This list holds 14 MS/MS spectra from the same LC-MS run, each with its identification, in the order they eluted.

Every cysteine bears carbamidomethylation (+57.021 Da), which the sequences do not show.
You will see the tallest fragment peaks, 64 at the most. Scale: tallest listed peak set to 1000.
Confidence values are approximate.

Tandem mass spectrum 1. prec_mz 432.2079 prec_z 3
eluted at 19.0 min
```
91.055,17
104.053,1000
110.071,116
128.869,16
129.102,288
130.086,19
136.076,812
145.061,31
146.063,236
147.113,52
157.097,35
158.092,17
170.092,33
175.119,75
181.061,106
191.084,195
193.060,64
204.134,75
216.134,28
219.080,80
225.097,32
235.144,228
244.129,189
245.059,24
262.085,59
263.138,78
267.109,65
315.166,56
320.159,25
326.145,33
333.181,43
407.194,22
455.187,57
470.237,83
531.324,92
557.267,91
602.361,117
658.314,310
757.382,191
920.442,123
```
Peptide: MSGVYVTSHEGK
Match probability: 0.99
Matched intensity: 82%
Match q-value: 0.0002
Species: Escherichia coli
Matched peaks: 147.113 -> y1, 204.134 -> y2, 470.237 -> y4, 557.267 -> y5, 658.314 -> y6, 757.382 -> y7, 920.442 -> y8, 219.080 -> b2, 129.102 -> y1-H2O, 130.086 -> y1-NH3, 315.166 -> y3-H2O, 191.084 -> a2, 145.061 -> SG internal, 157.097 -> GV internal, 225.097 -> SH internal, 235.144 -> VY-CO internal, 244.129 -> SGV internal, 263.138 -> VY internal, 267.109 -> HE internal, 320.159 -> GVY internal, 326.145 -> TSH internal, 407.194 -> SGVY internal, 455.187 -> TSHE internal, 104.053 -> immonium M, 110.071 -> immonium H, 136.076 -> immonium Y

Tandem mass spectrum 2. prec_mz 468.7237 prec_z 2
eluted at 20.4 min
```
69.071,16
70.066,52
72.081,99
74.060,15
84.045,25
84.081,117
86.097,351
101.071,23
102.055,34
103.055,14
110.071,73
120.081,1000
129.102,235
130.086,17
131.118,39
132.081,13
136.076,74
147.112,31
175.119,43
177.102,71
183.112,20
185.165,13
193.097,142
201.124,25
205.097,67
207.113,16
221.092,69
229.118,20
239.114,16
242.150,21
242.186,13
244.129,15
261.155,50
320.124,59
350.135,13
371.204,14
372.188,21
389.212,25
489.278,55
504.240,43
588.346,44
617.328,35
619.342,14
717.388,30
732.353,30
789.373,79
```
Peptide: FGDLDQNK
Match probability: 0.99
Matched intensity: 71%
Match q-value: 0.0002
Species: Escherichia coli
Matched peaks: 147.112 -> y1, 261.155 -> y2, 389.212 -> y3, 504.240 -> y4, 617.328 -> y5, 732.353 -> y6, 789.373 -> y7, 205.097 -> b2, 320.124 -> b3, 129.102 -> y1-H2O, 130.086 -> y1-NH3, 244.129 -> y2-NH3, 371.204 -> y3-H2O, 372.188 -> y3-NH3, 177.102 -> a2, 201.124 -> DL-CO internal, 229.118 -> DL internal, 84.045 -> immonium Q-NH3, 84.081 -> immonium K-NH3, 86.097 -> immonium L/I, 101.071 -> immonium Q, 120.081 -> immonium F
Another precursor seems to contribute: GYEVGGTVR, charge 2, m/z 469.24; its peaks: 175.119 -> y1, 221.092 -> b2, 350.135 -> b3, 489.278 -> y5, 588.346 -> y6, 717.388 -> y7

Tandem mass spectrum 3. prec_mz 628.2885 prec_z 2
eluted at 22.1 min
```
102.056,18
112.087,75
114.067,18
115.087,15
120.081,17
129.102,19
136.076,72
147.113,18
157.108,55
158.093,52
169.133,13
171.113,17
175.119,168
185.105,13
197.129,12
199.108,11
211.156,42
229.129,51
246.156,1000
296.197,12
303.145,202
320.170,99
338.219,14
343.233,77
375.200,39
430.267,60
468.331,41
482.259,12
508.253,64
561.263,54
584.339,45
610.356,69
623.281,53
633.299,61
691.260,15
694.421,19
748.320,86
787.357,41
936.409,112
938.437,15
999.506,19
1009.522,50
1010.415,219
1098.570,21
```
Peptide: YRPTDDFDAR
Match probability: 0.99
Matched intensity: 76%
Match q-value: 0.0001
Species: Escherichia coli
Matched peaks: 175.119 -> y1, 246.156 -> y2, 508.253 -> y4, 623.281 -> y5, 936.409 -> y8, 320.170 -> b2, 633.299 -> b5, 748.320 -> b6, 1010.415 -> b8, 157.108 -> y1-H2O, 158.093 -> y1-NH3, 229.129 -> y2-NH3, 303.145 -> b2-NH3, 171.113 -> PT-CO internal, 199.108 -> PT internal, 691.260 -> PTDDFD internal, 112.087 -> immonium R-NH3, 120.081 -> immonium F, 136.076 -> immonium Y
Another precursor seems to contribute: RVVLPEGEEAR, charge 2, m/z 627.84; its peaks: 375.200 -> y3, 468.331 -> b4, 561.263 -> y5, 694.421 -> b6, 787.357 -> y7, 999.506 -> y9

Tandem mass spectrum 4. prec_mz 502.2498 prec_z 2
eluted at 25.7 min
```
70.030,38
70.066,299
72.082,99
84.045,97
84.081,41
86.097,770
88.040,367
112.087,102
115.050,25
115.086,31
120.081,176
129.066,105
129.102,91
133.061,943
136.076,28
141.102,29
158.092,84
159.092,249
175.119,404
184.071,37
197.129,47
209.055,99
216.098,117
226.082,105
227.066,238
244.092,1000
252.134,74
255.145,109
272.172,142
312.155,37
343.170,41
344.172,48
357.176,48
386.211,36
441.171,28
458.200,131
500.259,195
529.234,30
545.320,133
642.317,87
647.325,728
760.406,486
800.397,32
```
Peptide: DQIFNNPR
Match probability: 0.99
Matched intensity: 69%
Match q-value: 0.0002
Species: Escherichia coli
Matched peaks: 175.119 -> y1, 272.172 -> y2, 386.211 -> y3, 500.259 -> y4, 647.325 -> y5, 760.406 -> y6, 244.092 -> b2, 357.176 -> b3, 158.092 -> y1-NH3, 255.145 -> y2-NH3, 226.082 -> b2-H2O, 227.066 -> b2-NH3, 88.040 -> a1, 216.098 -> a2, 70.066 -> immonium P, 84.045 -> immonium Q-NH3, 86.097 -> immonium L/I, 112.087 -> immonium R-NH3, 120.081 -> immonium F
Another precursor seems to contribute: RADDALWR, charge 2, m/z 501.76; its peaks: 343.170 -> b3, 458.200 -> b4, 529.234 -> b5, 545.320 -> y4, 642.317 -> b6

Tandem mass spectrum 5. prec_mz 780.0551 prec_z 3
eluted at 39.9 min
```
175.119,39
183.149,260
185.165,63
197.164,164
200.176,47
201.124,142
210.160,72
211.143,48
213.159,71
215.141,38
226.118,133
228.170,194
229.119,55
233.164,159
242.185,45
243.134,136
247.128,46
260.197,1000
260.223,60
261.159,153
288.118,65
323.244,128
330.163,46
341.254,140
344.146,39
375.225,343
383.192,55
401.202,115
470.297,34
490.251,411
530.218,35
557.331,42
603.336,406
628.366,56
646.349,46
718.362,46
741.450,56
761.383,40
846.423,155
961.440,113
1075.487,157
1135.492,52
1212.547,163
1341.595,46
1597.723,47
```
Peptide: KVLESAIANAEHNDGADIDDLK
Match probability: 0.99
Matched intensity: 78%
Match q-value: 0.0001
Species: Escherichia coli
Matched peaks: 260.197 -> y2, 375.225 -> y3, 490.251 -> y4, 603.336 -> y5, 718.362 -> y6, 846.423 -> y8, 961.440 -> y9, 1075.487 -> y10, 1212.547 -> y11, 1341.595 -> y12, 1597.723 -> y15, 228.170 -> b2, 341.254 -> b3, 470.297 -> b4, 557.331 -> b5, 628.366 -> b6, 741.450 -> b7, 242.185 -> y2-H2O, 210.160 -> b2-H2O, 211.143 -> b2-NH3, 323.244 -> b3-H2O, 200.176 -> a2, 185.165 -> VL-CO internal, 201.124 -> DI-CO internal, 213.159 -> VL internal, 215.141 -> LE-CO internal, 229.119 -> DI internal, 243.134 -> LE internal, 288.118 -> ESA internal, 330.163 -> LES internal, 344.146 -> DID internal, 401.202 -> LESA internal

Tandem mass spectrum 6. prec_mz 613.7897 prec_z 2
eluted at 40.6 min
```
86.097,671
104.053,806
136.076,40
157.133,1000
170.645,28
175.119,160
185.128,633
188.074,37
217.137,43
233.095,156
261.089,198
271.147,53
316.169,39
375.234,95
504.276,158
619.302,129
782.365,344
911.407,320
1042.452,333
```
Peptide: ALMEYDESLR
Match probability: 0.99
Matched intensity: 97%
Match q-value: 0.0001
Species: Escherichia coli
Matched peaks: 175.119 -> y1, 375.234 -> y3, 504.276 -> y4, 619.302 -> y5, 782.365 -> y6, 911.407 -> y7, 1042.452 -> y8, 185.128 -> b2, 316.169 -> b3, 157.133 -> a2, 233.095 -> ME-CO internal, 261.089 -> ME internal, 86.097 -> immonium L/I, 104.053 -> immonium M, 136.076 -> immonium Y

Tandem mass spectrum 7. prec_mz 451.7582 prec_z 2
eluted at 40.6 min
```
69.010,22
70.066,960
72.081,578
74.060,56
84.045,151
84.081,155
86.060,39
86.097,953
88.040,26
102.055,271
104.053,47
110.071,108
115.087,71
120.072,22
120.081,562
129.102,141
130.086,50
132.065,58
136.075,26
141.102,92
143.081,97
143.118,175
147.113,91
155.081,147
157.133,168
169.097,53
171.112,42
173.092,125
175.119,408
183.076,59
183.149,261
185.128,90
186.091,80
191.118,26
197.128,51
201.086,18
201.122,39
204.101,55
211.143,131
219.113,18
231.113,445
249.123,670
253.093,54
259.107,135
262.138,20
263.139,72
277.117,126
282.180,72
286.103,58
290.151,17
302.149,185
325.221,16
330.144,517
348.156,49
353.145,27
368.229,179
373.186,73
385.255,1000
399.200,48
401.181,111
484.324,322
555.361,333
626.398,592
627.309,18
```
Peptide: EFAAVPIR
Match probability: 0.99
Matched intensity: 76%
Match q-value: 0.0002
Species: Escherichia coli
Matched peaks: 175.119 -> y1, 385.255 -> y3, 484.324 -> y4, 555.361 -> y5, 626.398 -> y6, 277.117 -> b2, 348.156 -> b3, 368.229 -> y3-NH3, 259.107 -> b2-H2O, 330.144 -> b3-H2O, 401.181 -> b4-H2O, 102.055 -> a1, 249.123 -> a2, 115.087 -> AA-CO internal, 143.081 -> AA internal, 143.118 -> AV-CO internal, 171.112 -> AV internal, 183.149 -> PI-CO internal, 191.118 -> FA-CO internal, 197.128 -> VP internal, 211.143 -> PI internal, 219.113 -> FA internal, 290.151 -> FAA internal, 70.066 -> immonium P, 72.081 -> immonium V, 84.045 -> immonium E-H2O, 86.097 -> immonium L/I, 120.081 -> immonium F

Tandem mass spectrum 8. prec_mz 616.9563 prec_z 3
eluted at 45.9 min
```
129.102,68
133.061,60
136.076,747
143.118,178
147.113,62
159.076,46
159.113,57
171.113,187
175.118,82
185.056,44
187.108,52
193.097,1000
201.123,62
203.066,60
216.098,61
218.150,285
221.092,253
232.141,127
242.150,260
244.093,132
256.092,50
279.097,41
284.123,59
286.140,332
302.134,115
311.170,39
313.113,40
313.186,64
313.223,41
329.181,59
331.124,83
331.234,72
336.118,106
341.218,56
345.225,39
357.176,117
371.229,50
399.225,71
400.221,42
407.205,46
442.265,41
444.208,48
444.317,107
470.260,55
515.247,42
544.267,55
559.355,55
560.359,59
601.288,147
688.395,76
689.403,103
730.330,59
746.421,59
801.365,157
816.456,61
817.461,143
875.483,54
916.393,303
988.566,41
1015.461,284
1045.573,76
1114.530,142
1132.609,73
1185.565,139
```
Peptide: GYDSAGLAVVDAEGHMTR
Match probability: 0.99
Matched intensity: 65%
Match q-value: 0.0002
Species: Escherichia coli
Matched peaks: 175.118 -> y1, 407.205 -> y3, 544.267 -> y4, 601.288 -> y5, 730.330 -> y6, 801.365 -> y7, 916.393 -> y8, 1015.461 -> y9, 1114.530 -> y10, 1185.565 -> y11, 221.092 -> b2, 336.118 -> b3, 193.097 -> a2, 143.118 -> GL-CO internal, 159.076 -> SA internal, 171.113 -> GL internal, 185.056 -> DS-H2O internal, 203.066 -> DS internal, 216.098 -> SAG internal, 242.150 -> AGL internal, 279.097 -> YD internal, 286.140 -> VDA internal, 313.186 -> AGLA internal, 329.181 -> SAGL internal, 331.124 -> DSAG internal, 341.218 -> GLAV internal, 136.076 -> immonium Y

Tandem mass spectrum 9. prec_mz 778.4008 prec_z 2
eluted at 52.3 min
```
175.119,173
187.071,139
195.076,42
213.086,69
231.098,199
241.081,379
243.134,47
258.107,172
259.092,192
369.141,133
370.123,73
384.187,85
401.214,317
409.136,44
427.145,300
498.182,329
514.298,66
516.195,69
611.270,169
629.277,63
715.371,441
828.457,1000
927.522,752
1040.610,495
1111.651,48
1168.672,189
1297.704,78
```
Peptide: EEEGALVISNLPER
Match probability: 0.99
Matched intensity: 94%
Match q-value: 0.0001
Species: Escherichia coli
Matched peaks: 175.119 -> y1, 401.214 -> y3, 514.298 -> y4, 715.371 -> y6, 828.457 -> y7, 927.522 -> y8, 1040.610 -> y9, 1111.651 -> y10, 1168.672 -> y11, 1297.704 -> y12, 259.092 -> b2, 516.195 -> b5, 629.277 -> b6, 384.187 -> y3-NH3, 241.081 -> b2-H2O, 370.123 -> b3-H2O, 427.145 -> b4-H2O, 498.182 -> b5-H2O, 611.270 -> b6-H2O, 231.098 -> a2, 187.071 -> EG internal, 258.107 -> EGA internal

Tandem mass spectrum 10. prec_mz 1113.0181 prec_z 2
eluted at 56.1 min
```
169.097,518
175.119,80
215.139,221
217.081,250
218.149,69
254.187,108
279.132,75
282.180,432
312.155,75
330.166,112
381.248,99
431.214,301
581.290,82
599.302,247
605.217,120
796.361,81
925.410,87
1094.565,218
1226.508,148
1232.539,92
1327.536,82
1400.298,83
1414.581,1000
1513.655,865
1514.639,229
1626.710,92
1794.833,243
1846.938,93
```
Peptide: LTDTPAIVSTDADEMSTQMAK
Match probability: 0.99
Matched intensity: 82%
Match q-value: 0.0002
Species: Escherichia coli
Matched peaks: 218.149 -> y2, 796.361 -> y7, 925.410 -> y8, 1226.508 -> y11, 1327.536 -> y12, 1414.581 -> y13, 1513.655 -> y14, 1626.710 -> y15, 1794.833 -> y17, 215.139 -> b2, 330.166 -> b3, 431.214 -> b4, 599.302 -> b6, 312.155 -> b3-H2O, 581.290 -> b6-H2O, 169.097 -> PA internal, 217.081 -> TD internal, 282.180 -> PAI internal, 381.248 -> PAIV internal

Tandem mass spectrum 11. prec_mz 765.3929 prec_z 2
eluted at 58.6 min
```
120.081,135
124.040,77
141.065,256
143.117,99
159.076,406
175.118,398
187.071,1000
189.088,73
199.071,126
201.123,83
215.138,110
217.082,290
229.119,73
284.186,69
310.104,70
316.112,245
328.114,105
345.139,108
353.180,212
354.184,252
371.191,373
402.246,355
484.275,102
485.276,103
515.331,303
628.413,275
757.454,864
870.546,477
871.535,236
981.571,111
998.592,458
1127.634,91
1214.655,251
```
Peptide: GEESEQIELLNIR
Match probability: 0.99
Matched intensity: 80%
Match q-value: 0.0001
Species: Escherichia coli
Matched peaks: 175.118 -> y1, 402.246 -> y3, 515.331 -> y4, 628.413 -> y5, 757.454 -> y6, 870.546 -> y7, 998.592 -> y8, 1127.634 -> y9, 1214.655 -> y10, 187.071 -> b2, 316.112 -> b3, 981.571 -> y8-NH3, 159.076 -> a2, 189.088 -> ES-CO internal, 199.071 -> ES-H2O internal, 217.082 -> ES internal, 345.139 -> SEQ internal, 353.180 -> EQI-H2O internal, 371.191 -> EQI internal, 484.275 -> QIEL internal

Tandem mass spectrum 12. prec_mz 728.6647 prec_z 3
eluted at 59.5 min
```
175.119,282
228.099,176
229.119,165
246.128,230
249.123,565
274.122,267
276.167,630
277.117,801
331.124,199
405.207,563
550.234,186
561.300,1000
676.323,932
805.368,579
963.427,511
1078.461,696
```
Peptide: EFICIDTGGIDGTEDGVETR
Match probability: 0.99
Matched intensity: 98%
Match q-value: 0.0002
Species: Escherichia coli
Matched peaks: 175.119 -> y1, 276.167 -> y2, 405.207 -> y3, 561.300 -> y5, 676.323 -> y6, 805.368 -> y7, 963.427 -> y9, 1078.461 -> y10, 277.117 -> b2, 550.234 -> b4, 249.123 -> a2, 229.119 -> ID internal, 246.128 -> IC-CO internal, 274.122 -> IC internal, 331.124 -> DTGG internal

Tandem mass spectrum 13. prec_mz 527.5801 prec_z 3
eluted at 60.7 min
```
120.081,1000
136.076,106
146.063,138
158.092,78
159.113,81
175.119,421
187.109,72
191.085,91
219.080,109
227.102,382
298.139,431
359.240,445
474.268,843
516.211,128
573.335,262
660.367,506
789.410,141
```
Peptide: MSPEAFEESVDAIR
Match probability: 0.99
Matched intensity: 95%
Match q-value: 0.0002
Species: Escherichia coli
Matched peaks: 175.119 -> y1, 359.240 -> y3, 474.268 -> y4, 573.335 -> y5, 660.367 -> y6, 789.410 -> y7, 219.080 -> b2, 516.211 -> b5, 158.092 -> y1-NH3, 191.085 -> a2, 159.113 -> SV-CO internal, 187.109 -> SV internal, 227.102 -> PE internal, 298.139 -> PEA internal, 120.081 -> immonium F

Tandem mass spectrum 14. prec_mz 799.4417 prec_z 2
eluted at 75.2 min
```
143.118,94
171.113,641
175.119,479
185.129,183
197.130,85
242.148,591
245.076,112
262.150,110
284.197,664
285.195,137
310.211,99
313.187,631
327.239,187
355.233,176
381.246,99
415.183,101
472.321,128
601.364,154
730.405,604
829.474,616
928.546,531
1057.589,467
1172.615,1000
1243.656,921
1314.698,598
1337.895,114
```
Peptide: IGLAADEVVEEALLR
Match probability: 0.99
Matched intensity: 93%
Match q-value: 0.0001
Species: Escherichia coli
Matched peaks: 175.119 -> y1, 472.321 -> y4, 601.364 -> y5, 730.405 -> y6, 829.474 -> y7, 928.546 -> y8, 1057.589 -> y9, 1172.615 -> y10, 1243.656 -> y11, 1314.698 -> y12, 171.113 -> b2, 284.197 -> b3, 355.233 -> b4, 143.118 -> a2, 327.239 -> a4, 185.129 -> LA internal, 242.148 -> GLA internal, 245.076 -> DE internal, 313.187 -> GLAA internal, 415.183 -> ADEV internal

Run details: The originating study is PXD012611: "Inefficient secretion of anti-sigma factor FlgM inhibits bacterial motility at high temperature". Species of origin: Escherichia coli. Proteolysis: trypsin. Acquisition was done on Q Exactive.